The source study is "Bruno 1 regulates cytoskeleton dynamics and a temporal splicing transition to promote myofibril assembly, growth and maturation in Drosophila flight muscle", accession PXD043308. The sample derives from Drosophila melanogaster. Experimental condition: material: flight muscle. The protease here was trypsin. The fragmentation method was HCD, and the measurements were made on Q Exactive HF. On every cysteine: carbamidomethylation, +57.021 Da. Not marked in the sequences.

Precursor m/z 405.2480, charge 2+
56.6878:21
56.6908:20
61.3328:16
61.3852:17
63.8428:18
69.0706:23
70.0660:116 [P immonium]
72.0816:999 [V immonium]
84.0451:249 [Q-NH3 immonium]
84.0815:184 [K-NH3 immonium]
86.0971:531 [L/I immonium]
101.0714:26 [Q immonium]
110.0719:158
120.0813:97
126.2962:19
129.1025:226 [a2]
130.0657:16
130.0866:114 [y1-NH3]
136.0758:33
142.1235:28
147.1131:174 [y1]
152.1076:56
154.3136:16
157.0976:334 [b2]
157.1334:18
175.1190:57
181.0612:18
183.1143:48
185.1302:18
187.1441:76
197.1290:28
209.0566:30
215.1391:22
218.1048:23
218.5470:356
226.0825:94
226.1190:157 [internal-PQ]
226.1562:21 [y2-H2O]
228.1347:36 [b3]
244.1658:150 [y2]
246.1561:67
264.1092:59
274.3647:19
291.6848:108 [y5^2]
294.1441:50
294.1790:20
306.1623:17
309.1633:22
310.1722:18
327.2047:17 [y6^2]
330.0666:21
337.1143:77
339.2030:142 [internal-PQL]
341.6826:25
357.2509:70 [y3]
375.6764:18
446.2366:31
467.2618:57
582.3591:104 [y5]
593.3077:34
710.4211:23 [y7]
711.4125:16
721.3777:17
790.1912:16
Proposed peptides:
* VGAPQLPK: firm, 99%
Modified residues: none
Formula: C37H64N10O10
Calculated mass: 808.4807 Da
Mass error: +0.9 ppm
Explained intensity: 66%
Bonds covered: 6 of 7
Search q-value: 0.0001
Source protein: Imaginal disk growth factor 6 (Idgf6, Q23997)
Species: Drosophila melanogaster